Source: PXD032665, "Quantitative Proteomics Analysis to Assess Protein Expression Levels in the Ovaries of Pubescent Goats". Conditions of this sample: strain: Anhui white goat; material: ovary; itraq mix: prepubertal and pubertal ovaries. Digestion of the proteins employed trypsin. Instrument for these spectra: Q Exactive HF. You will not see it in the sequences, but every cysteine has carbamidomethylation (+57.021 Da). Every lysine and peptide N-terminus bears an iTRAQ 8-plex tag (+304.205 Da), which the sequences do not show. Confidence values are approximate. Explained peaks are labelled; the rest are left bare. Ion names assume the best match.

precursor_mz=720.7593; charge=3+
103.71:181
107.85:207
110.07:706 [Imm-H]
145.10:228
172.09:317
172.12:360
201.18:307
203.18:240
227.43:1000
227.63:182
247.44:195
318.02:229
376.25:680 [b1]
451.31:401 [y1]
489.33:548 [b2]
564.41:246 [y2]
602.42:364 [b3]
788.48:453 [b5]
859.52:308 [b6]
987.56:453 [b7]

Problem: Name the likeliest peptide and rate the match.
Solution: ALLADAQIMLDHLK - 99%

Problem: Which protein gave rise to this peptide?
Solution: Unconventional myosin-XVIIIa (A0A8C2SL12), residues 1584 to 1597; number of other genes with the same peptide: 10.

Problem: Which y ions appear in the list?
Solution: y1 and y2.